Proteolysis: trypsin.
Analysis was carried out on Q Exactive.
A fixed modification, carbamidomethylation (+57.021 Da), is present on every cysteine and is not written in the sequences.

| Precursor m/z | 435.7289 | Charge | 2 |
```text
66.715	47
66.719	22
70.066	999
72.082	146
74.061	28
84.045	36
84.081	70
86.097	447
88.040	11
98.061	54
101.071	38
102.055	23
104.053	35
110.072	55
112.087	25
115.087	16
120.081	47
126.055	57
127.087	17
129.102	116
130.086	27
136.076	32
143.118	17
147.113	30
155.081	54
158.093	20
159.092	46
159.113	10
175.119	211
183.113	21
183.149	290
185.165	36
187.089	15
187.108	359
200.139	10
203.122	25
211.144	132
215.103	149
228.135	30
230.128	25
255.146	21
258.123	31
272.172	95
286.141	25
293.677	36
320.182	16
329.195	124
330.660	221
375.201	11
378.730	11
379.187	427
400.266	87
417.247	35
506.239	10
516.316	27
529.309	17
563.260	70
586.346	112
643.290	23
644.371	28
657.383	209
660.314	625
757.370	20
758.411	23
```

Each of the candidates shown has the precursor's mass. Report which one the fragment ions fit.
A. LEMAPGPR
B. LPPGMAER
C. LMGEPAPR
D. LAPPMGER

B. Matched fragment ions of the b and y series: 5 for A, 9 for B, 4 for C and 3 for D.

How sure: 0.99
Identified fragments:
175.119  y1 +R
375.201  y3 +AE
506.239  y4 +M
563.260  y5 +G
660.314  y6 +P
330.660  y6 2+
757.370  y7 +P
379.187  y7 2+
211.144  b2 +LP
158.093  y1-NH3
643.290  y6-NH3
183.149  a2
127.087  int PG-CO
155.081  int PG
70.066  Imm-P
84.045  Imm-E-H2O
86.097  Imm-L/I
102.055  Imm-E
104.053  Imm-M
112.087  Imm-R-NH3
Looks chimeric with: DVAWKPR (2+, m/z 436.24): b2 215.103, y2 272.172, b3 286.141, y3 400.266, y4 586.346, y5 657.383